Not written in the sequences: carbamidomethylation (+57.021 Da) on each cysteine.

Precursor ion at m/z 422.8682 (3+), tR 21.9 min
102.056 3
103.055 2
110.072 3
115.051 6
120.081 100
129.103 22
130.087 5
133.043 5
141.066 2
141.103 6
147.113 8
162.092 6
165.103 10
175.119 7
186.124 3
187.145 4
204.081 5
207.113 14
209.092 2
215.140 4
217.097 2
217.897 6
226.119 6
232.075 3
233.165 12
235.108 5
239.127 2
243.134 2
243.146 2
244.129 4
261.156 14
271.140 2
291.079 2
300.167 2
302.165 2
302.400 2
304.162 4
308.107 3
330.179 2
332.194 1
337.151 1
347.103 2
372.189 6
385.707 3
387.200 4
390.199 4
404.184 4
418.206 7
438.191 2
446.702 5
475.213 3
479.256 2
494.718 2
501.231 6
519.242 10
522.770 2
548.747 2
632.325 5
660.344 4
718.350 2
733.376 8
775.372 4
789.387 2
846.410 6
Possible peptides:
* LFCADK[GG]NER (0.99)
Modified residues: a diglycine remnant of ubiquitin on K6
Formula: C52H83N17O18S
Cleavages seen: 6 of 8
Protein: Protein argonaute-1 (AGO1, Q9UL18)
Measured neutral mass: 1265.583 Da
Order not fixed by the main ion series: L1-C3
Ions assigned: Imm-E (102.06), Imm-F (120.08), Imm-C(cam) (133.04), y1 (175.12), internal-CA-CO (204.08), internal-CA (232.08), a2 (233.17), y2 (304.16), internal-FC (308.11), internal-CAD (347.10), y3 (418.21), y7-H2O²⁺ (494.72), y4 (660.34), y5 (775.37), y6 (846.41)

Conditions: The sample derives from Homo sapiens. Sample conditions: strain: U2OS; material: cells; treatment: MG132 (proteasome inhibitor); dose: 10 µM; time: 4 h; medium: DMEM with 10% fetal bovine serum; extract: diGly (K-ε-GG) antibody enrichment; fraction: pool P1. The proteins were cleaved with trypsin. These are HCD spectra acquired on Q Exactive.